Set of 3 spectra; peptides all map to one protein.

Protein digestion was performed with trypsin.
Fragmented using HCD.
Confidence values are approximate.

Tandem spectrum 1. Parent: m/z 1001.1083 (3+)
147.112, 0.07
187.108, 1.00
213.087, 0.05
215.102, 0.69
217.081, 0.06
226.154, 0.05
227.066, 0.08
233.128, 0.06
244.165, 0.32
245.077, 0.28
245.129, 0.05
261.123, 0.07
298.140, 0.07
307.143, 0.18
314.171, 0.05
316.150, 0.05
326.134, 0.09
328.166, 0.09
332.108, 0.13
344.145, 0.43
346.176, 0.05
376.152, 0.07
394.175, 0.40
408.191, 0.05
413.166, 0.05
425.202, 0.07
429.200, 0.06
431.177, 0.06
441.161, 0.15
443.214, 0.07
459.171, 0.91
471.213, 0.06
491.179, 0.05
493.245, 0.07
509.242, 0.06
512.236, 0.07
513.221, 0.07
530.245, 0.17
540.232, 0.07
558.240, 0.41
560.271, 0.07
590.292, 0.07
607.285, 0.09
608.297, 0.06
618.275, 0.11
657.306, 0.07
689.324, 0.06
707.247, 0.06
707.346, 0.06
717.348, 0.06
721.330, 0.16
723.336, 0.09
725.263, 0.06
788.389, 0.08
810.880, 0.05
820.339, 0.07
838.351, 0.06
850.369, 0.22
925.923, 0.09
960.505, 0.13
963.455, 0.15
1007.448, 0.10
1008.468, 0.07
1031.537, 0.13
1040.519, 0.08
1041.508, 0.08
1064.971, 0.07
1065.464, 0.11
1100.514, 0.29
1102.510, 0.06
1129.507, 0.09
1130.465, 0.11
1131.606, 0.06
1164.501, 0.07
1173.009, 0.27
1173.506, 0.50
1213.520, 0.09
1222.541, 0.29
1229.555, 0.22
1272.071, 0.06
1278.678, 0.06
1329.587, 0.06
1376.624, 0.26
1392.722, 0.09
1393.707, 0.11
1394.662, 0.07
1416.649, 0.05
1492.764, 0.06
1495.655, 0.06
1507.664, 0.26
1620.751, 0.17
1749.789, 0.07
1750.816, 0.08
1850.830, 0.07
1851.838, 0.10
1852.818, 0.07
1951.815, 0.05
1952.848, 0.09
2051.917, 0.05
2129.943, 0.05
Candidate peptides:
  DVEDVVSEDYTELMFEHIENNVSC(cam)K, confident, 99%
Peak labels: {"147.112": "y1", "187.108": "a2", "215.102": "b2", "217.081": "internal SE", "227.066": "internal ED-H2O", "245.077": "internal ED", "307.143": "y2", "314.171": "internal DVV", "316.150": "a3", "326.134": "b3-H2O", "332.108": "internal SED", "344.145": "b3", "394.175": "y3", "431.177": "a4", "441.161": "b4-H2O", "443.214": "internal VEDV", "459.171": "b4", "493.245": "y4", "530.245": "a5", "540.232": "b5-H2O", "558.240": "b5", "607.285": "y5", "657.306": "b6", "721.330": "y6", "810.880": "y13^2", "850.369": "y7", "925.923": "y15^2", "963.455": "y8", "1007.448": "y16^2", "1064.971": "y17^2", "1065.464": "y17^2 M+1", "1100.514": "y9", "1164.501": "y19-NH3^2", "1173.009": "y19^2", "1173.506": "y19^2 M+1", "1222.541": "y20^2", "1229.555": "y10", "1272.071": "y21^2", "1329.587": "y22^2", "1376.624": "y11", "1507.664": "y12", "1620.751": "y13", "1749.789": "y14", "1850.830": "y15", "1851.838": "y15 M+1"}
Probably co-isolated: YPFTVDFVAPDYIEVPK [z=2] - y2 244.165, b2 261.123, b3 408.191, b4 509.242, b6 723.336, y8 960.505, y9 1031.537

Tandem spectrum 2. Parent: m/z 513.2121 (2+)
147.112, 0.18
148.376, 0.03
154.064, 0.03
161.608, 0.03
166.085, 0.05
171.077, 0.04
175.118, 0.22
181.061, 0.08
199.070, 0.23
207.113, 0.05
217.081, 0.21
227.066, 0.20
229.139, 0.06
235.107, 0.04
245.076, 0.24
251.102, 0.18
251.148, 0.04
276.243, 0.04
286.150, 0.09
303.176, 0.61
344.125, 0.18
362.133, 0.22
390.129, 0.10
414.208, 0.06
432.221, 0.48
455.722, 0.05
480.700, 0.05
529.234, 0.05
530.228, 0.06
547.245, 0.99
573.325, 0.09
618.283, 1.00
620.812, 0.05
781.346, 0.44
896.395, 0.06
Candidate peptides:
  EDYADEQR, confident, 99%
Peak labels: {"175.118": "y1", "207.113": "internal YA-CO", "217.081": "a2", "227.066": "b2-H2O", "235.107": "internal YA", "245.076": "b2", "286.150": "y2-NH3", "303.176": "y2", "390.129": "b3-H2O", "414.208": "y3-H2O", "432.221": "y3", "529.234": "y4-H2O", "547.245": "y4", "618.283": "y5", "781.346": "y6"}

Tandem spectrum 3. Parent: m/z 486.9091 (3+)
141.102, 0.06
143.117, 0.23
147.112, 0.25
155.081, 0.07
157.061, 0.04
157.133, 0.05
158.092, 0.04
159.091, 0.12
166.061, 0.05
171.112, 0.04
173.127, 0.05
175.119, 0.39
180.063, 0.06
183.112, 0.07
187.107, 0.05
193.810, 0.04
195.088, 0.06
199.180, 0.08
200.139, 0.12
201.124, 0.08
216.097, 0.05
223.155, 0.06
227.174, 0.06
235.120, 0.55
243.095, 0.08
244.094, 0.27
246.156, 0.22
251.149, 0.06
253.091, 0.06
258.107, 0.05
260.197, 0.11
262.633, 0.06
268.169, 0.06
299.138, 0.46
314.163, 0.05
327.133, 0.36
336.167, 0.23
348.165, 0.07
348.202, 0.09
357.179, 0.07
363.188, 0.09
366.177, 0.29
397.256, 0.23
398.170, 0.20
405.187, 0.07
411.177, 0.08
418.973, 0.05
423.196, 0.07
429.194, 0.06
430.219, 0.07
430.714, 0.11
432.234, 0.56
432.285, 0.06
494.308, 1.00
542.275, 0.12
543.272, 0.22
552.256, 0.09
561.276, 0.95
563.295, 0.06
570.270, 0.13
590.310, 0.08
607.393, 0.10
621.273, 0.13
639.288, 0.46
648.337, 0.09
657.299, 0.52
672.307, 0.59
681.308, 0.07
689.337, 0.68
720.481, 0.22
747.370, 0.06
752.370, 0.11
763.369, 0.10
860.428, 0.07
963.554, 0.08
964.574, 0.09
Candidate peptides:
  EVHGFSIQEWAR, confident, 99%
Peak labels: {"158.092": "y1-NH3", "159.091": "Imm-W", "175.119": "y1", "195.088": "internal HG", "201.124": "a2", "246.156": "y2", "258.107": "internal QE", "336.167": "y5-H2O^2", "348.165": "b3-H2O", "366.177": "b3", "405.187": "b4-H2O", "423.196": "b4", "432.234": "y3", "542.275": "a5", "543.272": "y4-H2O", "552.256": "b5-H2O", "561.276": "y4", "570.270": "b5", "639.288": "b6-H2O", "657.299": "b6", "672.307": "y5-NH3", "689.337": "y5", "752.370": "b7-H2O"}

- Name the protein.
  Uncharacterized protein (B9G79_02910, A0A1Z3N548, Bdellovibrio bacteriovorus).

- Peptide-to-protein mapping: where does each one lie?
  DVEDVVSEDYTELMFEHIENNVSCK (88-112), EVHGFSIQEWAR (141-152), EDYADEQR (225-232).

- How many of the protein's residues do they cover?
  Out of 723 residues, 45; that is 6%.